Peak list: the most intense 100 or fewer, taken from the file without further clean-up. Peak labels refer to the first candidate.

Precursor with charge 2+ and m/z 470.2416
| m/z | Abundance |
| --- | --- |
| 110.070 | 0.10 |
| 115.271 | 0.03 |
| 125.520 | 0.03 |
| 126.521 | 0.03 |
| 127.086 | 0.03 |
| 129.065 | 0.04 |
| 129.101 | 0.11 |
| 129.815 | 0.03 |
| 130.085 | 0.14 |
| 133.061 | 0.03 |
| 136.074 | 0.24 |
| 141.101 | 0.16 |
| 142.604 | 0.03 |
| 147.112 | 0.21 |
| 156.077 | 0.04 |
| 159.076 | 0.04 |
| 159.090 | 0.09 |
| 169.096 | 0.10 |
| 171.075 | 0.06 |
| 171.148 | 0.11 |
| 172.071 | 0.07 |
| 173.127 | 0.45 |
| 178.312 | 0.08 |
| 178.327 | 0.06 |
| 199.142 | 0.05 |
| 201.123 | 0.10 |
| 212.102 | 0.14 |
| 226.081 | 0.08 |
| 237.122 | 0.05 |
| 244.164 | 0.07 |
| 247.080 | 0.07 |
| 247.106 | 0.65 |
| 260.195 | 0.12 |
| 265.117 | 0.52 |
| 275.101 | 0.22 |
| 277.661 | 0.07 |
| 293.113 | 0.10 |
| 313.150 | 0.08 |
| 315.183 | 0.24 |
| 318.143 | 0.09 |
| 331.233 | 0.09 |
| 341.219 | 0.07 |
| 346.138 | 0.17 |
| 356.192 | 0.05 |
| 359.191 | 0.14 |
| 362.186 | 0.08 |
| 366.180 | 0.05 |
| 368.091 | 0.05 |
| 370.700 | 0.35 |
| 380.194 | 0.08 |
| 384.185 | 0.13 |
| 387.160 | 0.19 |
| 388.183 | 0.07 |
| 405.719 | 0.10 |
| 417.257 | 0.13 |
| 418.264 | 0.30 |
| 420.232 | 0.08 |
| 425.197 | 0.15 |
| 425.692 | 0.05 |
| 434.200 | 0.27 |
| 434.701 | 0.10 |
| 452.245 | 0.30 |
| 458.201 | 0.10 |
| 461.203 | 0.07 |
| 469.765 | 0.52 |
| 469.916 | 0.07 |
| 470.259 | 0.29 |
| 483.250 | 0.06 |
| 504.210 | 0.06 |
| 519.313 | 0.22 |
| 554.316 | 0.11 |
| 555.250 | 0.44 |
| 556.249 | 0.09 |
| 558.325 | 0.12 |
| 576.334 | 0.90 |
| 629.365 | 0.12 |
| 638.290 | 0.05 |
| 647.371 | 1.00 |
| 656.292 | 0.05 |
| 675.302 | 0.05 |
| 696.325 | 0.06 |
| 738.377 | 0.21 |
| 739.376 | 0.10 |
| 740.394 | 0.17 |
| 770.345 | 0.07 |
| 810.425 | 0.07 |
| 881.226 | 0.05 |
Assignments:
m/z 129.065: int AG
m/z 129.101: y1-H2O
m/z 130.085: y1-NH3
m/z 136.074: imm(Y)
m/z 147.112: y1
m/z 159.076: int GT
m/z 201.123: y4-NH3++
m/z 260.195: y2
m/z 265.117: a2
m/z 275.101: b2-H2O
m/z 293.113: b2
m/z 315.183: y7-H2O++
m/z 331.233: y3
m/z 346.138: b3-H2O
m/z 405.719: y8++
m/z 418.264: y4
m/z 504.210: b5-H2O
m/z 519.313: y5
m/z 558.325: y6-H2O
m/z 576.334: y6
m/z 629.365: y7-H2O
m/z 647.371: y7
m/z 810.425: y8
Putative peptide: EYAGTSALK
Confidence in the match: 99%
Other possibilities: none in contention
Monoisotopic mass: 938.4709 Da
Precursor error: -2.4 ppm
Explained intensity: 40%
Backbone bonds with an ion: 8 of 8
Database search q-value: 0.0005
Precursor neutral mass: 938.469 Da

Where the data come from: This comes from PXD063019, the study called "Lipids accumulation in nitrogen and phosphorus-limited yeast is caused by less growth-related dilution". Species listed for the study: Yarrowia lipolytica and Rhodotorula toruloides. Sample conditions: strain: IFO0880; material: cells; method: label-free data-dependent acquisition, Orbitrap Fusion Lumos. The peptides come from proteins digested with trypsin. The spectra were recorded with HCD fragmentation.